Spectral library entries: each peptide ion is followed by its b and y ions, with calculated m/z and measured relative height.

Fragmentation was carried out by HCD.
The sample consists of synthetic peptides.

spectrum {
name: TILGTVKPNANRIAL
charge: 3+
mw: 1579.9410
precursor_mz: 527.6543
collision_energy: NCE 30
# m/z|Intensität|Zuordnung
132.102|9|y1
203.139|1|y2
215.139|34|b2
328.223|2|b3
434.754|2|y8(2+)
498.801|12|y9(2+)
548.335|4|y10(2+)
586.367|1|y5
598.859|5|y11(2+)
627.370|45|y12(2+)
657.404|2|y6
683.912|100|y13(2+)
740.454|1|y14(2+)
771.447|4|y7
868.500|49|y8
996.595|5|y9
}

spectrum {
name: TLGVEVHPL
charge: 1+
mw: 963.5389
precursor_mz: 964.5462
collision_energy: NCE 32
# m/z|Intensität|Zuordnung
229.155|42|y2
272.160|12|b3
366.214|46|y3
371.229|9|b4
500.271|48|b5
599.340|29|b6
736.399|100|b7
}

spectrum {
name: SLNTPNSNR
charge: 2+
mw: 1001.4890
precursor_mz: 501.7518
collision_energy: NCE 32
# m/z|Intensität|Zuordnung
175.119|7|y1
201.123|22|b2
289.162|2|y2
294.148|12|y5(2+)
315.166|8|b3
344.672|2|y6(2+)
376.194|3|y3
416.214|4|b4
490.237|8|y4
587.290|100|y5
688.337|25|y6
802.380|51|y7
}

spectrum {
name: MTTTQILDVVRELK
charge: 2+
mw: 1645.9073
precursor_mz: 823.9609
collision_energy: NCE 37
# m/z|Intensität|Zuordnung
147.113|18|y1
233.095|19|b2
260.197|7|y2
334.143|3|b3
435.191|3|b4
545.341|16|y4
563.249|5|b5
644.409|18|y5
676.333|3|b6
707.917|7|y12(2+)
743.477|55|y6
858.504|55|y7
971.588|100|y8
1084.672|67|y9
1212.731|28|y10
1313.779|20|y11
1414.826|13|y12
}

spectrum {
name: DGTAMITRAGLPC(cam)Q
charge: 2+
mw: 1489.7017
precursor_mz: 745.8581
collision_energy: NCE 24
# m/z|Intensität|Zuordnung
147.076|24|y1
274.103|3|b3
307.107|4|y2
345.140|4|b4
404.160|100|y3
476.181|8|b5
517.244|5|y4
574.265|3|y5
589.265|4|b6
592.808|2|b12(2+)
609.310|2|y11(2+)
645.302|7|y6
659.834|2|y12(2+)
690.313|6|b7
801.404|7|y7
846.414|7|b8
902.451|15|y8
917.451|6|b9
974.472|7|b10
1015.535|11|y9
1087.556|82|b11
1146.576|8|y10
1217.613|3|y11
1344.640|4|b13
}

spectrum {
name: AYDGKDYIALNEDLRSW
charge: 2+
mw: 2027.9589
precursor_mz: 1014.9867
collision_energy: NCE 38
# m/z|Intensität|Zuordnung
205.097|3|y1
235.108|17|b2
292.129|9|y2
350.135|13|b3
407.156|3|b4
448.230|10|y3
535.251|6|b5
561.314|100|y4
650.278|20|b6
676.341|11|y5
805.384|5|y6
813.341|6|b7
919.427|15|y7
926.425|2|b8
1032.511|16|y8
1103.548|42|y9
1216.632|19|y10
1379.695|18|y11
1494.722|20|y12
1622.817|1|y13
1679.839|2|y14
1794.866|1|y15
}

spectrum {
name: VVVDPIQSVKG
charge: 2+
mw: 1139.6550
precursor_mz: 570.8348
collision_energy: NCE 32
# m/z|Intensität|Zuordnung
199.144|97|b2
204.134|11|y2
298.213|5|b3
303.203|3|y3
364.719|34|y7(2+)
390.235|14|y4
413.239|5|b4
422.232|3|y8(2+)
518.293|21|y5
631.377|6|y6
728.430|100|y7
843.457|44|y8
942.525|77|y9
1041.594|7|y10
}

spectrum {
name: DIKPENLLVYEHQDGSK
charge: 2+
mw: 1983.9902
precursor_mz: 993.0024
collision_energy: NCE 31
# m/z|Intensität|Zuordnung
147.113|3|y1
229.118|5|b2
234.145|3|y2
291.166|21|y3
357.213|3|b3
406.193|17|y4
534.252|17|y5
583.309|5|b5
671.311|45|y6
697.352|2|b6
701.852|3|y12(2+)
766.373|2|y13(2+)
790.409|2|b13(2+)
800.353|24|y7
810.436|5|b7
814.899|54|y14(2+)
847.923|4|b14(2+)
876.434|2|b15(2+)
878.947|41|y15(2+)
919.950|2|b16(2+)
923.520|3|b8
935.489|10|y16(2+)
963.417|68|y8
1022.588|6|b9
1062.485|43|y9
1175.569|41|y10
1288.653|13|y11
1314.694|3|b11
1402.696|13|y12
1451.753|3|b12
1531.739|8|y13
1579.812|3|b13
1628.792|100|y14
1694.838|3|b14
}

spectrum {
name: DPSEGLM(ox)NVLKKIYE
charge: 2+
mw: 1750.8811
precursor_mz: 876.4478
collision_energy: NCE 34
# m/z|Intensität|Zuordnung
148.060|13|y1
213.087|60|b2
300.119|60|b3
311.124|100|y2
424.208|8|y3
429.162|27|b4
486.183|42|b5
503.800|2|y8(2+)
552.303|54|y4
577.318|4|y9(2+)
599.267|39|b6
633.860|3|y10(2+)
662.371|14|y11(2+)
664.848|14|b12(2+)
680.398|45|y5
721.390|23|b13(2+)
726.892|5|y12(2+)
746.303|12|b7
770.408|7|y13(2+)
793.482|25|y6
802.921|8|b14(2+)
818.934|35|y14(2+)
860.345|9|b8
892.550|9|y7
959.414|19|b9
1006.593|12|y8
1072.498|13|b10
1153.629|9|y9
1200.593|3|b11
1266.713|2|y10
1323.734|5|y11
1328.688|2|b12
}

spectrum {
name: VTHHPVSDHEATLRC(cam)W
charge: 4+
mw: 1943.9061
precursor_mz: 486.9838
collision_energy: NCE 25
# m/z|Intensität|Zuordnung
201.123|12|b2
205.097|3|y1
238.124|3|b4(2+)
336.185|3|b6(2+)
337.498|9|b9(3+)
338.182|6|b3
365.128|2|y2
368.184|4|y5(2+)
380.512|32|b10(3+)
404.191|24|b11(3+)
437.214|5|b8(2+)
437.874|4|b12(3+)
468.224|3|y7(2+)
475.241|16|b4
490.898|47|y12(3+)
505.744|20|b9(2+)
521.229|12|y3
536.584|11|y13(3+)
536.753|6|y8(2+)
570.265|5|b10(2+)
580.946|2|b15(3+)
582.271|75|y14(3+)
605.784|3|b11(2+)
615.953|100|y15(3+)
634.313|13|y4
637.783|13|y10(2+)
656.307|2|b12(2+)
687.317|4|y11(2+)
735.361|29|y5
735.843|39|y12(2+)
804.373|18|y13(2+)
806.398|24|y6
873.421|3|b8
935.440|6|y7
}